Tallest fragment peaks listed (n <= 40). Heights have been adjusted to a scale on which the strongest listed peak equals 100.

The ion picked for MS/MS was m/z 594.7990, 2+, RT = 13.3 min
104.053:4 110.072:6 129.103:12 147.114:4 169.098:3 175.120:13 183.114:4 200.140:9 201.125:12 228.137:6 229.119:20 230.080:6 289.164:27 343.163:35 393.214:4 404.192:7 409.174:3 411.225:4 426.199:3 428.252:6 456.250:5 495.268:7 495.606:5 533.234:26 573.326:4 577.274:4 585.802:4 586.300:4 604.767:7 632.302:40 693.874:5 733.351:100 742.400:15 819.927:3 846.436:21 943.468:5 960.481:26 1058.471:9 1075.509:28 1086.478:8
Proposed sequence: IDNLTVEDNR 99%
Modified residues: none; Formula: C48H81N15O20; Calculated mass: 1187.5782 Da; Error: +4.4 ppm; Bond coverage: 9 of 9; Protein: ABC transporter (DEACI_0589, A0A8S0W3B1); Protein positions: 264-273
Interpreted peaks: y1 (175.120); y2 (289.164); y3 (404.192); y4 (533.234); y5 (632.302); y6 (733.351); y7 (846.436); y8 (960.481); y9 (1075.509); b2 (229.119); b3 (343.163); b4 (456.250); a2 (201.125); a4 (428.252); NL-CO internal (200.140); NL internal (228.137); DN internal (230.080)

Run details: The material is from Acididesulfobacillus acetoxydans. Proteins were subjected to digestion with trypsin. MS instrument: Orbitrap Exploris 480 | fragmentation: HCD.